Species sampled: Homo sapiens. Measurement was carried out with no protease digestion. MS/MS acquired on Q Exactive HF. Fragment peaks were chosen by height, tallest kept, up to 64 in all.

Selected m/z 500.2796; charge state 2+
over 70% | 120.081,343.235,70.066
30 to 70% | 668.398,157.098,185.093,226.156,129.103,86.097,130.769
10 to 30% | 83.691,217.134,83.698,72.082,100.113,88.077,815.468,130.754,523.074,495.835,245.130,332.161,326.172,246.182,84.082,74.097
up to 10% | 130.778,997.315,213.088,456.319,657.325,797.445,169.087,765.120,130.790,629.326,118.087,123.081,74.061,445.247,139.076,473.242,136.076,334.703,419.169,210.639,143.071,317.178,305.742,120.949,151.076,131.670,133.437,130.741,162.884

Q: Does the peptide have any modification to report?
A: Nope.

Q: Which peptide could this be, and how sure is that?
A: SPFPDIPKV
Certainty: confident

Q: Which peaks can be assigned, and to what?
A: 70.07 [Imm-P] | 72.08 [Imm-V] | 84.08 [Imm-K-NH3] | 86.10 [Imm-L/I] | 118.09 [y1] | 120.08 [Imm-F] | 157.10 [a2] | 185.09 [b2] | 213.09 [int(PD)] | 217.13 [int(PF-CO)] | 226.16 [int(PK)] | 245.13 [int(PF)] | 246.18 [y2] | 326.17 [int(PDI)] | 332.16 [b3] | 334.70 [y6++] | 343.24 [y3] | 456.32 [y4] | 473.24 [int(FPDI)] | 629.33 [a6] | 657.33 [b6] | 668.40 [y6] | 815.47 [y7]

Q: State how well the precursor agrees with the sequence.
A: The error is +1.0 ppm relative to the theoretical m/z of 500.2791.

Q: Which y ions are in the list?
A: y1, y2, y3, y4, y6 and y7.

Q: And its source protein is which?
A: Protein mono-ADP-ribosyltransferase PARP4 (PARP4, Q9UKK3), residues 1186 to 1194.